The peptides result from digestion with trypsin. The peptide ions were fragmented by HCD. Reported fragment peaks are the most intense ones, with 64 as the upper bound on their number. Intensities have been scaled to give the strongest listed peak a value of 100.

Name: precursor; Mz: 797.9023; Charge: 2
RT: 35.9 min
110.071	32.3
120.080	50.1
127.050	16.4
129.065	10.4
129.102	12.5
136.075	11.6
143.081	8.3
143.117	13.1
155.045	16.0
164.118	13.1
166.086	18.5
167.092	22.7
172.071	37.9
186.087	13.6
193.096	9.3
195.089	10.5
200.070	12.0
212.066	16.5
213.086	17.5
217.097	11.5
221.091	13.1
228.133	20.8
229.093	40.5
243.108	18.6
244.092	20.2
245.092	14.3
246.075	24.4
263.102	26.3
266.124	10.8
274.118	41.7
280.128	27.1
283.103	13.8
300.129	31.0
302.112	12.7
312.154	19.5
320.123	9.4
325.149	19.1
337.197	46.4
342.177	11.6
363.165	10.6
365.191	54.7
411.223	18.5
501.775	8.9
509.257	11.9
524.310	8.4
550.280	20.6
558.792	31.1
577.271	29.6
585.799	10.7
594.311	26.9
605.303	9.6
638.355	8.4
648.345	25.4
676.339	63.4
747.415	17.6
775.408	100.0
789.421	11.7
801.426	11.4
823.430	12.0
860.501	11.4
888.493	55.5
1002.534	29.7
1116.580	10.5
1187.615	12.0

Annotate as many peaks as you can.
y1+ +F = 166.086, y2+ +N = 280.128, b3+ +VAG = 228.133, b4+ +H = 365.191, b6+ +PD = 577.271, b7+ +V = 676.339, b8+ +V = 775.408, b9+ +I = 888.493, b10+ +N = 1002.534, b10++ = 501.775, b11+ +N = 1116.580, b11++ = 558.792, b12+ +A = 1187.615, b12++ = 594.311, y2-NH3+ = 263.102, y3-NH3+ = 320.123, b11-NH3++ = 550.280, b12-NH3++ = 585.799, a2+ = 143.117, a4+ = 337.197, a7+ = 648.345, a8+ = 747.415, a9+ = 860.501, int. AG = 129.065, int. AA = 143.081, int. GH-CO = 167.092, int. GN = 172.071, int. NA = 186.087, int. GH = 195.089, int. PD = 213.086, int. NN = 229.093, int. AGN = 243.108, int. AGH = 266.124, int. NNA = 300.129, int. PDV = 312.154, int. INN = 342.177, int. PDVV = 411.223, int. PDVVI = 524.310, imm(H) = 110.071, imm(F) = 120.080

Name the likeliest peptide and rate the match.
VAGHPDVVINNAAGNF (confidence 99%)